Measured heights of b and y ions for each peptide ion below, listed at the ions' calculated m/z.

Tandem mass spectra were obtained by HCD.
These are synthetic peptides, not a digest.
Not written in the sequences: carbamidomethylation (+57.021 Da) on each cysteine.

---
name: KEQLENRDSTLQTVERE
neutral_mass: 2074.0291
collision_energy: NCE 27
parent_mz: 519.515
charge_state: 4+
productMz: [148.060, 258.145, 266.640, 304.162, 317.164, 381.193, 386.203, 433.204, 499.287, 507.254, 515.262, 532.273, 550.770, 589.288, 601.294, 628.330, 633.320, 643.333, 657.836, 667.339, 721.865, 742.373, 761.379, 772.389]
intensity: [8, 1, 6, 8, 6, 5, 4, 48, 2, 5, 100, 36, 7, 2, 98, 2, 72, 2, 68, 3, 22, 1, 13, 7]
assignment: ["y1", "b2", "y4²⁺", "y2", "y5²⁺", "y6²⁺", "b3", "y3", "b4", "b8²⁺", "b13³⁺", "y4", "b9²⁺", "y10²⁺", "b10²⁺", "b5", "y5", "b16³⁺", "b11²⁺", "y11²⁺", "b12²⁺", "b6", "y6", "b13²⁺"]

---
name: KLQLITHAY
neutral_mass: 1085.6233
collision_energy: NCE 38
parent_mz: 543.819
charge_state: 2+
productMz: [182.081, 242.186, 253.118, 349.234, 370.245, 390.177, 417.763, 423.229, 453.282, 483.329, 491.225, 596.413, 604.309, 697.461, 717.393, 834.520, 845.452, 958.536]
intensity: [71, 24, 36, 5, 21, 100, 52, 19, 17, 26, 79, 26, 33, 98, 33, 14, 26, 21]
assignment: ["y1", "b2", "y2", "b6²⁺", "b3", "y3", "b7²⁺", "y7²⁺", "b8²⁺", "b4", "y4", "b5", "y5", "b6", "y6", "b7", "y7", "y8"]

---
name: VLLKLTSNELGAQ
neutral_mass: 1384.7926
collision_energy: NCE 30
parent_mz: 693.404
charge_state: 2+
productMz: [147.076, 213.160, 218.114, 275.135, 326.244, 388.219, 435.276, 454.339, 499.798, 517.262, 556.340, 567.423, 584.850, 620.369, 668.471, 718.337, 755.503, 869.545, 998.588, 1060.563, 1111.672, 1168.694, 1173.647, 1239.731]
intensity: [100, 19, 28, 22, 5, 11, 1, 3, 10, 2, 2, 8, 5, 1, 8, 2, 2, 3, 18, 3, 8, 6, 3, 8]
assignment: ["y1", "b2", "y2", "y3", "b3", "y4", "b8²⁺", "b4", "b9²⁺", "y5", "b10²⁺", "b5", "b11²⁺", "b12²⁺", "b6", "y7", "b7", "b8", "b9", "y10", "b10", "b11", "y11", "b12"]

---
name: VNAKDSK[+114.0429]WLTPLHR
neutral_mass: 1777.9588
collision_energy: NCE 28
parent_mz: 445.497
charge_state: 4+
productMz: [175.119, 214.119, 261.661, 285.156, 312.178, 368.727, 425.262, 461.767, 522.315, 522.623, 528.278, 535.623, 560.637, 578.809, 582.835, 615.310, 623.362, 626.352, 629.333, 683.865, 736.446, 747.912, 783.431, 922.526]
intensity: [7, 9, 27, 2, 19, 2, 10, 3, 100, 5, 4, 2, 11, 1, 1, 2, 40, 2, 2, 3, 14, 4, 2, 4]
assignment: ["y1", "b2", "y4²⁺", "b3", "y2", "y6²⁺", "y3", "y7²⁺", "y4", "y12³⁺", "b5", "b13³⁺", "y13³⁺", "b9²⁺", "y8²⁺", "b6", "y5", "y9²⁺", "b10²⁺", "y10²⁺", "y6", "y11²⁺", "y12²⁺", "y7"]

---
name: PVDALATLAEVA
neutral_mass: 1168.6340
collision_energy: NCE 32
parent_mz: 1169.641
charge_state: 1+
productMz: [197.128, 312.155, 383.193, 496.277, 567.314, 668.361, 781.445, 852.483, 981.525, 1080.594]
intensity: [13, 67, 100, 73, 86, 50, 19, 21, 20, 4]
assignment: ["b2", "b3", "b4", "b5", "b6", "b7", "b8", "b9", "b10", "b11"]

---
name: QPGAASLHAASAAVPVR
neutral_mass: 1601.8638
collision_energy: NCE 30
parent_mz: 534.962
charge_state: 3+
productMz: [175.119, 186.124, 235.658, 274.187, 371.240, 470.309, 489.778, 541.346, 546.320, 567.289, 589.836, 612.383, 625.354, 660.873, 689.383, 699.415, 737.910, 770.452, 841.489, 978.548]
intensity: [21, 9, 1, 2, 95, 34, 56, 62, 7, 4, 28, 41, 53, 7, 54, 96, 4, 100, 94, 17]
assignment: ["y1", "y3²⁺", "y4²⁺", "y2", "y3", "y4", "y10²⁺", "y5", "y11²⁺", "b13²⁺", "y12²⁺", "y6", "y13²⁺", "y14²⁺", "y15²⁺", "y7", "y16²⁺", "y8", "y9", "y10"]

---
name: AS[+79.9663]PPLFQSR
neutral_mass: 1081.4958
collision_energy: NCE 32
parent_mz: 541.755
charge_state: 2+
productMz: [175.119, 262.151, 374.211, 390.210, 422.737, 537.278, 650.362, 747.415, 844.468]
intensity: [2, 2, 6, 4, 23, 12, 9, 100, 3]
assignment: ["y1", "y2", "y6²⁺", "y3", "y7²⁺", "y4", "y5", "y6", "y7"]